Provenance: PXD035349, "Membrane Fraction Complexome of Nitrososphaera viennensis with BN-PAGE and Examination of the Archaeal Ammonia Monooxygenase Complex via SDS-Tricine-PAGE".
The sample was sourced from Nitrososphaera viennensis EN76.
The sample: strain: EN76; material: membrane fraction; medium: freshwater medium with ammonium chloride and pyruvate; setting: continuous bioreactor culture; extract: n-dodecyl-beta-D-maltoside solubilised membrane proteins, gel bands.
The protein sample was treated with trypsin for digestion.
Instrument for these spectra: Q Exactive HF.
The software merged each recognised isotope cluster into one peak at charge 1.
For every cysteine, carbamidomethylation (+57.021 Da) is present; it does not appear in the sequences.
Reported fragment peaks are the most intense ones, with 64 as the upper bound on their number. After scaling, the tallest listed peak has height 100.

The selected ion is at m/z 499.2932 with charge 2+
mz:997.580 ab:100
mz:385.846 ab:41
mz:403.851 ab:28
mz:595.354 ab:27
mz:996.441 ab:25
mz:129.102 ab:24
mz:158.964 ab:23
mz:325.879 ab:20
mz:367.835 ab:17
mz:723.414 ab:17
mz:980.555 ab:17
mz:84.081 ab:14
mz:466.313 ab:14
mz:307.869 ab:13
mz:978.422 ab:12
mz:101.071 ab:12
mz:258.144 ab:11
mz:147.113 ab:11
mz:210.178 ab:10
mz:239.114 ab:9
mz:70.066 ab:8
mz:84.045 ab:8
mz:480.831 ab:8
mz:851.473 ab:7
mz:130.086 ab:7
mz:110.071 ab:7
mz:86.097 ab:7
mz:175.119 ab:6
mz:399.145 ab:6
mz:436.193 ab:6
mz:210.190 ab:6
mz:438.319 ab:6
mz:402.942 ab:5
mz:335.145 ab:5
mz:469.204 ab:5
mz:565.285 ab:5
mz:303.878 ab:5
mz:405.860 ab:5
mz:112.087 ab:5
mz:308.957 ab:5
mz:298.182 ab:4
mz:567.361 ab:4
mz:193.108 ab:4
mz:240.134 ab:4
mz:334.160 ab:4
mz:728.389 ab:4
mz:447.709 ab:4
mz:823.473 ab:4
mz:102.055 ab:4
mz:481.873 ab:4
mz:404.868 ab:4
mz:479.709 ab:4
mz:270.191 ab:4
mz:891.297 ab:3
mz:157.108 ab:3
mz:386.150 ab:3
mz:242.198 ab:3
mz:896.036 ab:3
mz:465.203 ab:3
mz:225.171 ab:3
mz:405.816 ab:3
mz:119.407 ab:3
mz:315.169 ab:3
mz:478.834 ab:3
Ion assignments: 70.066 (P immonium), 84.045 (E-H2O immonium), 84.081 (K-NH3 immonium), 86.097 (L/I immonium), 101.071 (Q immonium), 102.055 (E immonium), 112.087 (R-NH3 immonium), 129.102 (y1-H2O+), 130.086 (y1-NH3+), 147.113 (y1+), 242.198 (a2+), 258.144 (y2-NH3+), 270.191 (b2+), 298.182 (b5++), 438.319 (a4+), 466.313 (b4+), 567.361 (a5+), 595.354 (b5+), 723.414 (b6+), 728.389 (y6+), 823.473 (y7-H2O+), 851.473 (b7+), 997.580 (p+)
Best candidate: RLPVEQQK (0.98)
PTMs: none
Explained intensity: 47%
Source protein: Adenylate kinase (adkA, A0A060HR20)
Location: 64-71
Taxon: Nitrososphaera viennensis
Precursor neutral mass: 996.572 Da